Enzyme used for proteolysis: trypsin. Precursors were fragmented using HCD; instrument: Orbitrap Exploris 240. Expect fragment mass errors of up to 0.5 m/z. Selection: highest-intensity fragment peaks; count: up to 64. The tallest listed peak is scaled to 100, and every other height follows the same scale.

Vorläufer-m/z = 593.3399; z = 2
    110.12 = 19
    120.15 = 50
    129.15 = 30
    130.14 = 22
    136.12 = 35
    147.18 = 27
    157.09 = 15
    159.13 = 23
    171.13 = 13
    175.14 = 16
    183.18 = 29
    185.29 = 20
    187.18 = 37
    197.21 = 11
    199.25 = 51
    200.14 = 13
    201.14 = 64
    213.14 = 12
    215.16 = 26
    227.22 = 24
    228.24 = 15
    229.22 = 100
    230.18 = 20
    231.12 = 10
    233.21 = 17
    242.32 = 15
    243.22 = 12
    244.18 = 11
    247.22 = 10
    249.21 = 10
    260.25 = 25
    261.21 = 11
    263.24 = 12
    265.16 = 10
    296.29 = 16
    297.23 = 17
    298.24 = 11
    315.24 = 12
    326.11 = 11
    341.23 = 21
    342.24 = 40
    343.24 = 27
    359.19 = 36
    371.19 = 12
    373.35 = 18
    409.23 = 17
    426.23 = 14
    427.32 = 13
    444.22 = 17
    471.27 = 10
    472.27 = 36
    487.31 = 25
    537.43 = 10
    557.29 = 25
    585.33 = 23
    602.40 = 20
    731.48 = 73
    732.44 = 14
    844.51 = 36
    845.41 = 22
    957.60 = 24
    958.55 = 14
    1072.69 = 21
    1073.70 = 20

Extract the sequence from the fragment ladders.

The neutral mass is 1184.665 Da for the 2+ precursor at m/z 593.3399.

Series: y; read from: C-terminus; start: water plus a proton (19.018):
y1 147.18: +128.16 = K/Q
y2 260.25: +113.07 = L/I
y3 373.35: +113.10 = L/I
y4 487.31: +113.96 = N
y5 602.40: +115.09 = D
y6 731.48: +129.08 = E
y7 844.51: +113.03 = L/I
y8 957.60: +113.09 = L/I
y9 1072.69: +115.09 = D
Taking the last y ion from MH+ leaves 112.98 = L/I

Reading from the N-terminal end, the b series starts at a proton (1.007):
b2 229.22: +228.21 = possibly D + L/I, or E + V, or M + P, or N + N
b3 342.24: +113.02 = L/I

Assigned peptide IDLIEDNLLK, theoretical mass 1184.665 Da. Note that the steps do not separate L from I or K from Q.

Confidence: 99%
Annotated peaks: 129.15: y1-18, 147.18: y1, 201.14: a2, 229.22: b2, 242.32: y2-18, 260.25: y2, 342.24: b3, 373.35: y3, 487.31: y4, 602.40: y5, 731.48: y6, 732.44: y6 M+1, 844.51: y7, 845.41: y7 M+1, 957.60: y8, 958.55: y8 M+1, 1072.69: y9